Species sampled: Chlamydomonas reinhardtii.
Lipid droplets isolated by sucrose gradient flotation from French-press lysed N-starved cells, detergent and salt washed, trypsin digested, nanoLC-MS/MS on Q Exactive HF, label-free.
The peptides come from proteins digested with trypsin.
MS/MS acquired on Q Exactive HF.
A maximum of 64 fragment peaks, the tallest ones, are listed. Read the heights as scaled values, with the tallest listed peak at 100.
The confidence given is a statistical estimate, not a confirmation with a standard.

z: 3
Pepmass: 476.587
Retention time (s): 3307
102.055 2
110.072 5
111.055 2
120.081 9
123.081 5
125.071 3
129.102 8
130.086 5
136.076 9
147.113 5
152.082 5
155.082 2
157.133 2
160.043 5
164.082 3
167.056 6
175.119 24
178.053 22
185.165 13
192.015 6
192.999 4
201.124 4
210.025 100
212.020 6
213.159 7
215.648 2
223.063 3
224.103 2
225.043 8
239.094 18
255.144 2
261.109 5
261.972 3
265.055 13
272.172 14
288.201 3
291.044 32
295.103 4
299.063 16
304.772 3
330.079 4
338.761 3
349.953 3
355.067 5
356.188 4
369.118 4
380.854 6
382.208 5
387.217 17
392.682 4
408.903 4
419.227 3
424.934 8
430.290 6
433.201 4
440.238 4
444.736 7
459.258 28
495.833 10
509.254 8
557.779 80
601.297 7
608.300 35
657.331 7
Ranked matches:
- LVTPEDVEDVRR [very high, 99%]
PTMs: none; Molecular formula: C60H102N18O22; Monoisotopic mass: 1426.7416 Da; Explained intensity: 31%; Bond coverage: 7 of 11; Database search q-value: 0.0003; Protein match: Calcium-dependent protein kinase (CHLRE_19g750597v5, A0A2K3CND8); Protein positions: 70-81; Protein's organism: Chlamydomonas reinhardtii; Residues the ladder does not order: L1-V2, V7-D9, V10-R11
Interpreted peaks: [(175.12, "y1"), (430.29, "y3"), (215.65, "y3²⁺"), (387.22, "y6²⁺"), (444.74, "y7²⁺"), (509.25, "y8²⁺"), (557.78, "y9²⁺"), (608.30, "y10²⁺"), (213.16, "b2"), (657.33, "y5-NH3"), (185.17, "a2"), (102.06, "E immonium")]